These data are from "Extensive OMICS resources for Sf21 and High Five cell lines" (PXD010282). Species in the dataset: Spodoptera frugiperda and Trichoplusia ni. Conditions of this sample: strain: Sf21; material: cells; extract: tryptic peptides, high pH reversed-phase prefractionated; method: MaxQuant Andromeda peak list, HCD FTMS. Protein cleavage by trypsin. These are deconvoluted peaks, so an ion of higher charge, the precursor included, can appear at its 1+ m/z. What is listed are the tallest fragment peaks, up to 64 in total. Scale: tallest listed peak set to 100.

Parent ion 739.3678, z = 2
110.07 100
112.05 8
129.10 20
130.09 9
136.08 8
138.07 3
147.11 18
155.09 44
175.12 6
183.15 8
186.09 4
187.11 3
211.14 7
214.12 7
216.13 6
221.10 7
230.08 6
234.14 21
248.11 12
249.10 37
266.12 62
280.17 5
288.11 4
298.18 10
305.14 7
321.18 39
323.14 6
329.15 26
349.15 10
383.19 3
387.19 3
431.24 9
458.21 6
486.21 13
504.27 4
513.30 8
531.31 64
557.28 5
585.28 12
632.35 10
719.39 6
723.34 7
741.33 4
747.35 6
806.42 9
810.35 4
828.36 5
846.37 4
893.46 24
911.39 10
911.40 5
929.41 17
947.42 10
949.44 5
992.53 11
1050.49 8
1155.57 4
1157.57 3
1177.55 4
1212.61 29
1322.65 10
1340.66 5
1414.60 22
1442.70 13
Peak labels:
- 147.11: y1+ +K
- 234.14: y2+ +S
- 321.18: y3+ +S
- 531.31: y5+ +PL
- 719.39: y7+ +ST
- 806.42: y8+ +S
- 893.46: y9+ +S
- 992.53: y10+ +V
- 1212.61: y12+ +GY
- 1340.66: y13+ +Q
- 266.12: b2+ +HQ
- 323.14: b3+ +G
- 486.21: b4+ +Y
- 585.28: b5+ +V
- 846.37: b8+ +SSS
- 947.42: b9+ +T
- 1157.57: b11+ +PL
- 129.10: y1-H2O+
- 130.09: y1-NH3+
- 216.13: y2-H2O+
- 513.30: y5-H2O+
- 1322.65: y13-H2O+
- 248.11: b2-H2O+
- 249.10: b2-NH3+
- 305.14: b3-H2O+
- 741.33: b7-H2O+
- 828.36: b8-H2O+
- 929.41: b9-H2O+
- 458.21: a4+
- 557.28: a5+
- 183.15: int. PL-CO
- 186.09: int. QG
- 187.11: int. VS
- 211.14: int. PL
- 280.17: int. PLS-H2O
- 298.18: int. PLS
- 349.15: int. QGY
- 110.07: immonium H
- 136.08: immonium Y
Proposed sequence: HQGYVSSSTPLSSK
Reliability: firm, 99%
Could also be: none
PTMs: none
Molecular formula: C63H100N18O23
Monoisotopic mass: 1476.7209 Da
Explained intensity: 74%
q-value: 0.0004
Precursor neutral mass: 1476.721 Da
Order taken from the database: P10-L11